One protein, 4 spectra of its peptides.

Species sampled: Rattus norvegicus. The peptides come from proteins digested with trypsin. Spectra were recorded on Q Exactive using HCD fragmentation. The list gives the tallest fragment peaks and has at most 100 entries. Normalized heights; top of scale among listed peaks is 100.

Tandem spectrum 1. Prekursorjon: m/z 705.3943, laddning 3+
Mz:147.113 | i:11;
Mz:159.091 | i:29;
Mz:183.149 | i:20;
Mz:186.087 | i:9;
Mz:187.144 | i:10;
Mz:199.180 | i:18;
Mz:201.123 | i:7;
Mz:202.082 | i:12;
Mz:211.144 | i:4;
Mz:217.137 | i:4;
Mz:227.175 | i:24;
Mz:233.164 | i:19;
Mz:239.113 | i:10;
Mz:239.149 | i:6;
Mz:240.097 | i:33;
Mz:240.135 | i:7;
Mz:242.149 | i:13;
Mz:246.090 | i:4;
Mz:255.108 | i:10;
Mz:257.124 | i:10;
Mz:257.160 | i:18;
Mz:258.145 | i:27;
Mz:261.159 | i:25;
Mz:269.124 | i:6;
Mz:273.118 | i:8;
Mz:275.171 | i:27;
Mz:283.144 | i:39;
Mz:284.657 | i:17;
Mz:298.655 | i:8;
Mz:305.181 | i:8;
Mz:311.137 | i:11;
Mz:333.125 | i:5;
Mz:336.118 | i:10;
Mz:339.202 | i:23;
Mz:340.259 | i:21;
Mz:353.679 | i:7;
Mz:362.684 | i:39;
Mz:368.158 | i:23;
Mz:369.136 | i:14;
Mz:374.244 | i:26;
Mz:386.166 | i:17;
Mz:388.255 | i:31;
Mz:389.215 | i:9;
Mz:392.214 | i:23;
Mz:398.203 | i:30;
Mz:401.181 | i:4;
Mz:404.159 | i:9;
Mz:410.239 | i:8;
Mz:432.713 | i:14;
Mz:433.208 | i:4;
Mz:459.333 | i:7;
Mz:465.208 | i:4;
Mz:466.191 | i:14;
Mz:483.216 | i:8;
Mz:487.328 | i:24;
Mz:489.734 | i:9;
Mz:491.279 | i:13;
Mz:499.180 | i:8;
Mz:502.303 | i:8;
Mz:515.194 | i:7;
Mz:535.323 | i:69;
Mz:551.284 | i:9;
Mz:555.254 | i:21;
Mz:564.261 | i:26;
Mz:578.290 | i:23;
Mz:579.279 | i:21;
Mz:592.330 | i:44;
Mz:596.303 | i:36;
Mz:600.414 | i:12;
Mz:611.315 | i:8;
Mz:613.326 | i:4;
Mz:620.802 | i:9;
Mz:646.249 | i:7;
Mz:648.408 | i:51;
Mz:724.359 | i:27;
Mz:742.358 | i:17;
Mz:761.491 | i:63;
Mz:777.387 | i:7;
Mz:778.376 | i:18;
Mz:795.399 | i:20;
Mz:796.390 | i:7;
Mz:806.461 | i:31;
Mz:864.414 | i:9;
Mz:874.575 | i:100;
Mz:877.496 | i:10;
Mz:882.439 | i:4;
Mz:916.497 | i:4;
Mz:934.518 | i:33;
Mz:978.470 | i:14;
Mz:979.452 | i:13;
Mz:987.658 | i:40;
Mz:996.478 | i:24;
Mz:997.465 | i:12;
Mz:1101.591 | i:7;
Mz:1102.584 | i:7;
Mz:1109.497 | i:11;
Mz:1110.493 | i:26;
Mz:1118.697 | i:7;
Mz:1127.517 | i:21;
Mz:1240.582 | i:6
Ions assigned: 147.113 [y1], 275.171 [y2], 388.255 [y3], 535.323 [y4], 648.408 [y5], 761.491 [y6], 874.575 [y7], 987.658 [y8], 1118.697 [y9], 257.124 [b2], 386.166 [b3], 483.216 [b4], 596.303 [b5], 724.359 [b6], 795.399 [b7], 996.478 [b9], 1127.517 [b10], 257.160 [y2-H2O], 258.145 [y2-NH3], 239.113 [b2-H2O], 240.097 [b2-NH3], 368.158 [b3-H2O], 369.136 [b3-NH3], 465.208 [b4-H2O], 466.191 [b4-NH3], 578.290 [b5-H2O], 579.279 [b5-NH3], 777.387 [b7-H2O], 778.376 [b7-NH3], 864.414 [b8-H2O], 978.470 [b9-H2O], 979.452 [b9-NH3], 1109.497 [b10-H2O], 1110.493 [b10-NH3], 183.149 [internal-PI-CO], 199.180 [internal-IL-CO], 202.082 [internal-SN], 211.144 [internal-PI], 227.175 [internal-IL], 233.164 [internal-IF-CO], 242.149 [internal-IQ], 246.090 [internal-NM], 255.108 [internal-ASN-H2O], 261.159 [internal-IF], 273.118 [internal-ASN], 333.125 [internal-SNM], 339.202 [internal-PIQ], 340.259 [internal-ILL], 374.244 [internal-LIF], 389.215 [internal-FLQ], 404.159 [internal-ASNM], 410.239 [internal-PIQA], 487.328 [internal-LLIF], 502.303 [internal-IFLQ], 611.315 [internal-PIQASN]
Assignment: QQEPIQASNMILLIFLQK
Estimated confidence: 99%

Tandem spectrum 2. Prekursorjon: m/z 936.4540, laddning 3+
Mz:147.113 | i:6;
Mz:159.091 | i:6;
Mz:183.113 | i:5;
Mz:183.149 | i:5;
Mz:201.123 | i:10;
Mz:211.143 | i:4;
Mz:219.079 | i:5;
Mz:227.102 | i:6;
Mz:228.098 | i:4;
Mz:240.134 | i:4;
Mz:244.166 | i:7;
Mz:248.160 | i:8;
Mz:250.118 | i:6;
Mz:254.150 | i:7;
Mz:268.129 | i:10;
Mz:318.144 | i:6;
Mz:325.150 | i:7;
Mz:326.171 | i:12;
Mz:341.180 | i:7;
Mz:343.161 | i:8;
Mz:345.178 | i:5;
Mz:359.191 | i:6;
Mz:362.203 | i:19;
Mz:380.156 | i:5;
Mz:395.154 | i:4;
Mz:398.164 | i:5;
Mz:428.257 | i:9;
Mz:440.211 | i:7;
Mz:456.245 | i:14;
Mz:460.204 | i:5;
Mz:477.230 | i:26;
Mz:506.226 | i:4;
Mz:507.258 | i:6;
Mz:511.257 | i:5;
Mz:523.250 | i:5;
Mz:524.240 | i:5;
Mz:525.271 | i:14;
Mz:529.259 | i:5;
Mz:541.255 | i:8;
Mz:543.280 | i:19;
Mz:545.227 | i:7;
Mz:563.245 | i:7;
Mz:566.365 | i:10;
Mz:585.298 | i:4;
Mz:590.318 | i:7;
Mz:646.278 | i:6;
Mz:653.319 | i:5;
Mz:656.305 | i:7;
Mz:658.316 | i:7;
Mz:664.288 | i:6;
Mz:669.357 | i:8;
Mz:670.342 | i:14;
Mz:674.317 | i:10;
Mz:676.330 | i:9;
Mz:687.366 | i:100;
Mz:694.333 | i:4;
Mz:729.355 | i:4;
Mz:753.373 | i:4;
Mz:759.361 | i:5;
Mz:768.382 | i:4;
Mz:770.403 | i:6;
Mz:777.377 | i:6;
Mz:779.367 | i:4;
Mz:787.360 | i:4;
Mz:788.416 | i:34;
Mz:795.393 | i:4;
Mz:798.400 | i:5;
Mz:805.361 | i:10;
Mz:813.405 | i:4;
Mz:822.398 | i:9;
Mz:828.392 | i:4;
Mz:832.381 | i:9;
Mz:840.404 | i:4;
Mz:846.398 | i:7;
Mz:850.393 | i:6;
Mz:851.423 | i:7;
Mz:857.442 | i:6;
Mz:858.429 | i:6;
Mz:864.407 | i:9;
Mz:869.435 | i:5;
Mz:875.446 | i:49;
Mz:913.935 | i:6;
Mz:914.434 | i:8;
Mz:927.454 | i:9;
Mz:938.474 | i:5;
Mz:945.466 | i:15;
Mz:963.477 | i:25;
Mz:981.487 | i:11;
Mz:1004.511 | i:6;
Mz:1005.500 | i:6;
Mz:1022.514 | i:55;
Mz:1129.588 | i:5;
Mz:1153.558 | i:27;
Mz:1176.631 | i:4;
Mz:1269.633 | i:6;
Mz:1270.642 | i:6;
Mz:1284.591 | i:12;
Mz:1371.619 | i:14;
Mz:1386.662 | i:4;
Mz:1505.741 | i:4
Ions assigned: 147.113 [y1], 248.160 [y2], 362.203 [y3], 477.230 [y4], 590.318 [y5], 687.366 [y6], 788.416 [y7], 875.446 [y8], 1022.514 [y9], 1153.558 [y10], 1284.591 [y11], 1371.619 [y12], 913.935 [y17++], 963.477 [y18++], 201.123 [b2], 359.191 [b4], 694.333 [b7], 795.393 [b8], 981.487 [b10], 345.178 [y3-NH3], 460.204 [y4-NH3], 669.357 [y6-H2O], 670.342 [y6-NH3], 770.403 [y7-H2O], 857.442 [y8-H2O], 858.429 [y8-NH3], 1004.511 [y9-H2O], 183.113 [b2-H2O], 254.150 [b3-H2O], 341.180 [b4-H2O], 529.259 [b6-H2O], 676.330 [b7-H2O], 777.377 [b8-H2O], 864.407 [b9-H2O], 1505.741 [b16-H2O], 244.166 [a3], 183.149 [internal-PI-CO], 211.143 [internal-PI], 219.079 [internal-SM], 326.171 [internal-PID], 343.161 [internal-IDN], 440.211 [internal-PIDN], 456.245 [internal-PSTGL], 543.280 [internal-PSTGLS], 914.434 [y17++ isotope]
Assignment: ISASSTFTSVPSTGLSMMFSTPIDNTK
Estimated confidence: 99%

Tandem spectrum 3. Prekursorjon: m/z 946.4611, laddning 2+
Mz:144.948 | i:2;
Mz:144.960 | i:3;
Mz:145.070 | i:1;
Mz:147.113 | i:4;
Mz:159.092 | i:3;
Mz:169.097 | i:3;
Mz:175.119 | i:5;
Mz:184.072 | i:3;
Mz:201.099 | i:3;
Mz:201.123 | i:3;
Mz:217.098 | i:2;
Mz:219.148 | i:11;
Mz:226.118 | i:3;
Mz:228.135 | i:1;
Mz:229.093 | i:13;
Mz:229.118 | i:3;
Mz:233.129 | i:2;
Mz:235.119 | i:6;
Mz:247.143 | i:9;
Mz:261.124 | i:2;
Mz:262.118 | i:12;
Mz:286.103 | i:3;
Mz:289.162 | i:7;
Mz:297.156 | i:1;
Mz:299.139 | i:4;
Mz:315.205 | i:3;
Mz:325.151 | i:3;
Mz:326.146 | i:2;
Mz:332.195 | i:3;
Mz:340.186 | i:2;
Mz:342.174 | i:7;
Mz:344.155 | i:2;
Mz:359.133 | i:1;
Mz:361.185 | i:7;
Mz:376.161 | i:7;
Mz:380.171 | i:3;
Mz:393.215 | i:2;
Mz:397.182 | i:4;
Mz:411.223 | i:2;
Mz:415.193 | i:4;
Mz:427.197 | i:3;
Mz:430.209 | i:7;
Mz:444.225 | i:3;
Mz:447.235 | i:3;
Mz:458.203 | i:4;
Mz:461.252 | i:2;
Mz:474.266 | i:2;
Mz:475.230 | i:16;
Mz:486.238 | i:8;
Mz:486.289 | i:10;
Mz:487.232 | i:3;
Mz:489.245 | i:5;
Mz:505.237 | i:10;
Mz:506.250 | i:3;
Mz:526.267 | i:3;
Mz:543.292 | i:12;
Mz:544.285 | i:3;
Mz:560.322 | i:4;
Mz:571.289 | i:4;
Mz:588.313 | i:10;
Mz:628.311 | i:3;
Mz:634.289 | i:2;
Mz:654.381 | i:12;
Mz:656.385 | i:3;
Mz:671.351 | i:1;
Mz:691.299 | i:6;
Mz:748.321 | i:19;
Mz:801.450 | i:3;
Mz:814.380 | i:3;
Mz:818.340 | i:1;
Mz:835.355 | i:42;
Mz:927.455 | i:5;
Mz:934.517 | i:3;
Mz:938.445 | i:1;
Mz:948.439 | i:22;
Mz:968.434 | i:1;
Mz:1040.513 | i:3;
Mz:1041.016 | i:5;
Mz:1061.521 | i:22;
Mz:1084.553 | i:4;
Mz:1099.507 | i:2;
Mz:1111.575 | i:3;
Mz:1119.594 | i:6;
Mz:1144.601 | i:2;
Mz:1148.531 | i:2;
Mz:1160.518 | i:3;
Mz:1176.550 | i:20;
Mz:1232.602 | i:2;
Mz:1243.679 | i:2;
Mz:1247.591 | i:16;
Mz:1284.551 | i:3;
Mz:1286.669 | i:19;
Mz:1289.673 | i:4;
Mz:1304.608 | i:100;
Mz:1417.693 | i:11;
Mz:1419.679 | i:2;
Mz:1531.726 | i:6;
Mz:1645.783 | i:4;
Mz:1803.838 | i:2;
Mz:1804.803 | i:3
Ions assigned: 175.119 [y1], 289.162 [y2], 505.237 [y4], 691.299 [y6], 748.321 [y7], 835.355 [y8], 948.439 [y9], 1061.521 [y10], 1176.550 [y11], 1247.591 [y12], 1304.608 [y13], 1417.693 [y14], 1531.726 [y15], 1645.783 [y16], 247.143 [b2], 361.185 [b3], 475.230 [b4], 588.313 [b5], 1144.601 [b11], 487.232 [y4-H2O], 458.203 [b4-NH3], 571.289 [b5-NH3], 628.311 [b6-NH3], 814.380 [b8-NH3], 927.455 [b9-NH3], 219.148 [a2], 447.235 [a4], 560.322 [a5], 201.099 [internal-NN-CO], 201.123 [internal-LS], 228.135 [internal-NI], 229.093 [internal-NN], 229.118 [internal-DL], 262.118 [internal-FN], 342.174 [internal-NNI], 376.161 [internal-FNN], 489.245 [internal-FNNI]
Assignment: VFNNIGADLLSGGESENR
Estimated confidence: 99%

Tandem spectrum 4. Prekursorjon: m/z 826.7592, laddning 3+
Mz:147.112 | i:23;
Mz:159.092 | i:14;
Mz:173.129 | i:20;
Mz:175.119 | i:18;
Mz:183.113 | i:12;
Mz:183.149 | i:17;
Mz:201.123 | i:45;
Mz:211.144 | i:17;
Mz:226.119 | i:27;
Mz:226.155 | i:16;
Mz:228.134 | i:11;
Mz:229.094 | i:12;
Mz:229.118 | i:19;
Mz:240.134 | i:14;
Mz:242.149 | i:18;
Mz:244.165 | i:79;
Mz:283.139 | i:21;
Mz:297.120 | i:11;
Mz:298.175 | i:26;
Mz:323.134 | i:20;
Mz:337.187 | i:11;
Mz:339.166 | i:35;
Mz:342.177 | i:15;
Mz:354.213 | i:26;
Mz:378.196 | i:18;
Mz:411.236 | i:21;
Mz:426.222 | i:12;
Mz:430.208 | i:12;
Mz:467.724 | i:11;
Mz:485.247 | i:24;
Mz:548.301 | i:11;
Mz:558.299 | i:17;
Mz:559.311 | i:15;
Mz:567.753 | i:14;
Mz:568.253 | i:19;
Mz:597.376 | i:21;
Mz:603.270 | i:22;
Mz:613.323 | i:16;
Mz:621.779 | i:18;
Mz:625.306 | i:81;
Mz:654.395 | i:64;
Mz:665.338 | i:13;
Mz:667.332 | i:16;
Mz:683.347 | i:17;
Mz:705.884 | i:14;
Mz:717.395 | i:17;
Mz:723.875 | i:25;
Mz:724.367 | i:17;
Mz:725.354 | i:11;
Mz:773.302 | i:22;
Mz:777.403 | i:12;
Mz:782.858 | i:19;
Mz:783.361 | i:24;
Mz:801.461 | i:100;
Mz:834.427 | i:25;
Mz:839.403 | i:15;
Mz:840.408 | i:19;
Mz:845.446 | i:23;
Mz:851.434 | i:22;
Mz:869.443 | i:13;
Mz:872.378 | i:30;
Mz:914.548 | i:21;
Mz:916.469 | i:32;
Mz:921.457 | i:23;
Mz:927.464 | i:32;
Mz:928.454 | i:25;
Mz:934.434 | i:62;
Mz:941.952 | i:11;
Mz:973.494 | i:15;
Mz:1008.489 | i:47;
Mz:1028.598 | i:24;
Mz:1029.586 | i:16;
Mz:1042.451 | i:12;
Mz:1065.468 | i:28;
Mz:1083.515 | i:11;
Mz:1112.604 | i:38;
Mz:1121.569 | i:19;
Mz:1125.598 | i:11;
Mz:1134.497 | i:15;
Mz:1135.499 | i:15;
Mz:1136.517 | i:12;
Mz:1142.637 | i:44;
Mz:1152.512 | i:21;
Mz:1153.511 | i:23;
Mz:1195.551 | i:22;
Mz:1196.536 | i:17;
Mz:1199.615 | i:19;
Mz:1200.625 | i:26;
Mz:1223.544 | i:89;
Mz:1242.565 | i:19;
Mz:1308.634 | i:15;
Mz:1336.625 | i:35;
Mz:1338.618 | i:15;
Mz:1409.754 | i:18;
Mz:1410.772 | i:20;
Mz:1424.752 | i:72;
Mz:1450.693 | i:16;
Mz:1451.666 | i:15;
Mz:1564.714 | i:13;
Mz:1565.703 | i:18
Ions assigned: 147.112 [y1], 244.165 [y2], 597.376 [y5], 654.395 [y6], 801.461 [y7], 914.548 [y8], 1028.598 [y9], 1142.637 [y10], 927.464 [y17++], 625.306 [b5], 934.434 [b8], 467.724 [b8++], 1065.468 [b9], 1152.512 [b10], 1223.544 [b11], 1336.625 [b12], 1450.693 [b13], 1564.714 [b14], 782.858 [b14++], 839.403 [b15++], 226.155 [y2-H2O], 242.149 [y4-NH3++], 1125.598 [y10-NH3], 323.134 [b3-H2O], 1134.497 [b10-H2O], 1135.499 [b10-NH3], 567.753 [b10-H2O++], 568.253 [b10-NH3++], 603.270 [b11-H2O++], 1195.551 [a11], 1308.634 [a12], 283.139 [internal-GPQ], 342.177 [internal-LNN], 354.213 [internal-PQK], 411.236 [internal-GPQK], 430.208 [internal-FGPQ], 783.361 [b14++ isotope], 1153.511 [b10 isotope], 1565.703 [b14 isotope]
Assignment: (-17.03)-QTQQRPPDMSALNNLFGPQKPK
Estimated confidence: 99%
Another precursor seems to contribute: YEHDDIVSTVTVLSSGTQAVSGSK [z=3] - 378.196 [y4], 548.301 [y6], 834.427 [y9], 872.378 [b7], 921.457 [y10], 1008.489 [y11]

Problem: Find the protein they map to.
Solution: SCY1-like protein 2 (Scyl2, A0A0G2JVC2).

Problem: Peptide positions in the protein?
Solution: QQEPIQASNMILLIFLQK (419-436), VFNNIGADLLSGGESENR (652-669), ISASSTFTSVPSTGLSMMFSTPIDNTK (744-770), QTQQRPPDMSALNNLFGPQKPK (833-854).

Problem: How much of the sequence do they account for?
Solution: Residues covered: 85; residues in the protein: 934; coverage: 9%.